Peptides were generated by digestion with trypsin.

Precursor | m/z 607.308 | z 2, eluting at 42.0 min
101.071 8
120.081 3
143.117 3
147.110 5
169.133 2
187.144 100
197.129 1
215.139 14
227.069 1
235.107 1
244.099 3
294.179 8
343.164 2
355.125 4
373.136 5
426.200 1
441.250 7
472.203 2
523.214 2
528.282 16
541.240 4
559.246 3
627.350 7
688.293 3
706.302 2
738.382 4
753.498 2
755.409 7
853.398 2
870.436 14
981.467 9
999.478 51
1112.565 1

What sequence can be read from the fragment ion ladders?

Precursor record: m/z 607.308 | charge 2+ | neutral mass 1212.601 Da.

y fragments, read from the C-terminus, starting with one water and one proton (19.018):
y2 294.179: +275.161 = a gap, perhaps F + K
y3 441.250: +147.071 = F
y4 528.282: +87.032 = S
y5 627.350: +99.068 = V
y6 755.409: +128.059 = Q
y7 870.436: +115.027 = D
y8 999.478: +129.042 = E
y9 1112.565: +113.087 = L/I
Last y -> MH+ (whole peptide): 101.04 = T

Putting the steps together: TLEDQVSF<275.161>. This is not a full sequence. Leu and Ile weigh the same, so both are written L.

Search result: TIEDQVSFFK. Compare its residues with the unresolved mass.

275.161: FK, 275.163 by calculation
Calculated mass 1212.603 Da; observed 1212.601 Da.

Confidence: 99%
Fragment assignments: 101.071: imm Q; 120.081: imm F; 187.144: a2; 197.129: b2-H2O; 215.139: b2; 235.107: internal-SF; 294.179: y2; 343.164: internal-DQV; 355.125: internal-EDQ-H2O; 373.136: internal-EDQ; 441.250: y3; 472.203: internal-EDQV; 528.282: y4; 627.350: y5; 738.382: y6-NH3; 755.409: y6; 870.436: y7; 981.467: y8-H2O; 999.478: y8; 1112.565: y9